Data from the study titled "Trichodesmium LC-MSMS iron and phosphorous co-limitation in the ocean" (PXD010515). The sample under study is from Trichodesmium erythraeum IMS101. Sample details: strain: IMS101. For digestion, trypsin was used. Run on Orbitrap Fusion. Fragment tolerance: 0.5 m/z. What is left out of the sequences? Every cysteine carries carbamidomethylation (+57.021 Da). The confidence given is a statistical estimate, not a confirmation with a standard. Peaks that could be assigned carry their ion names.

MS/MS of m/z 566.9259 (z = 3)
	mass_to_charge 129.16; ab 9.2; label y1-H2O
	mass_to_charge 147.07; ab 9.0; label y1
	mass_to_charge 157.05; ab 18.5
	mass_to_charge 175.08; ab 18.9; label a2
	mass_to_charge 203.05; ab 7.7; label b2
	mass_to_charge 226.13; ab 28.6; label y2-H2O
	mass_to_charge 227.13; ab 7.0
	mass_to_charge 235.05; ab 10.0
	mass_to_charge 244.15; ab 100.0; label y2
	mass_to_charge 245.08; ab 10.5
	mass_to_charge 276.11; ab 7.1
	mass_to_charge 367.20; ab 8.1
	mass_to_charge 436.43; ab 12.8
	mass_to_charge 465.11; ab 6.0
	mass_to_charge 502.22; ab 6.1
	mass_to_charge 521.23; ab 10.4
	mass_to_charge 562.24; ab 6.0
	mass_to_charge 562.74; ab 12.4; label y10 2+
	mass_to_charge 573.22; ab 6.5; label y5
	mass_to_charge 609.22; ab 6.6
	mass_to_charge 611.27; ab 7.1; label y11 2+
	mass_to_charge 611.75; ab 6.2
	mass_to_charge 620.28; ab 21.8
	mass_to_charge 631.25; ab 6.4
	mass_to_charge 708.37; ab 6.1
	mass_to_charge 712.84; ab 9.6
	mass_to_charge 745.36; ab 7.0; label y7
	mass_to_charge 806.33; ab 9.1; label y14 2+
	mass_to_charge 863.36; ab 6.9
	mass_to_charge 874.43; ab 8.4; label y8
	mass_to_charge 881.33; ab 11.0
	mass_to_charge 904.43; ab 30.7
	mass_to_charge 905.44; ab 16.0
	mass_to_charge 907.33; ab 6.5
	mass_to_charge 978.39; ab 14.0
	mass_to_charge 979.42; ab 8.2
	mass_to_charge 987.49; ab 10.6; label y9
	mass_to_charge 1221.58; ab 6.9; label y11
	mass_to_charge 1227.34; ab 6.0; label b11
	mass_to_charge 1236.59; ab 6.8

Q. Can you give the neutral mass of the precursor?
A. 1697.756 Da, which is the difference m/z − 1.00728 multiplied by 3.

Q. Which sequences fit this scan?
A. SDQM[Oxidation]PHIEGDTIDPK (0.99)

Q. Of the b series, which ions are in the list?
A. b2 and b11.

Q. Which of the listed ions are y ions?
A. y1, y2, y5, y7, y8, y9, y10, y11 and y14.

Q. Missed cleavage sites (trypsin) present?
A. The peptide contains none.